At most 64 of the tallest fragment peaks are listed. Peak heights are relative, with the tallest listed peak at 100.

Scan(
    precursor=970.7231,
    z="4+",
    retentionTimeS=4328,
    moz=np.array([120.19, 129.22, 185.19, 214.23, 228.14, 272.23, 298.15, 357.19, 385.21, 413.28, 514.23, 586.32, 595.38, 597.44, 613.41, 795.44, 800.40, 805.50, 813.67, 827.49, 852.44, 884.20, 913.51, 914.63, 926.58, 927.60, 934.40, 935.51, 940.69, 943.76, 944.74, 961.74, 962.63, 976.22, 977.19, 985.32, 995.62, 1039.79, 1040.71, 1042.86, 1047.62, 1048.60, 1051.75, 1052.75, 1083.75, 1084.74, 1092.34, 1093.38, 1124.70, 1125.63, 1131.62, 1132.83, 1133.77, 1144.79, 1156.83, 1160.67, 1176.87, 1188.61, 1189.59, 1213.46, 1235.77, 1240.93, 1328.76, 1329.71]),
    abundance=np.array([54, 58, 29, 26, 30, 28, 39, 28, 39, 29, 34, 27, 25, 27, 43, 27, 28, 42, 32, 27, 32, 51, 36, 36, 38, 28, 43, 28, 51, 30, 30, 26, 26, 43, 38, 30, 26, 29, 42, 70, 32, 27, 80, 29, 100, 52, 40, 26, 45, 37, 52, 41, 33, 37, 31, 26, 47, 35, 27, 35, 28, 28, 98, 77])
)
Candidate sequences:
1. IVKPNGEAADEFEQSVSQAILELEM[Oxidation]NSDM[Oxidation]KQQLR [90%]
Modifications: oxidation on M25 and oxidation on M29 | Monoisotopic mass: 3878.8666 Da | Precursor mass error: -0.9 ppm | Explained intensity: 24% | Precursor neutral mass: 3878.863 Da | Order not shown by the fragments: I1-D10, F12-E13, S15-V16, I20-S27, D28-R34
Ion assignments: 934.40 is y7; 940.69 is y15(2+); 976.22 is y16(2+); 1039.79 is y17(2+); 1083.75 is y18(2+); 1176.87 is y20(2+); 1240.93 is y21(2+); 995.62 is b10; 1124.70 is b11; 185.19 is a2; 827.49 is y13(2+) or y21(3+); 120.19 is F immonium; 935.51 is y7+i; 1125.63 is b11+i

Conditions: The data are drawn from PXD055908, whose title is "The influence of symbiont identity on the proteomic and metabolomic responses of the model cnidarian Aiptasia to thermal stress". Sampled organism(s): Exaiptasia diaphana. Conditions of this sample: material: host tissue fraction (symbionts removed). The digesting enzyme was trypsin. Instrument and fragmentation method: Orbitrap Fusion Lumos, HCD. Fragment masses are of low resolution, good to about 0.5 m/z.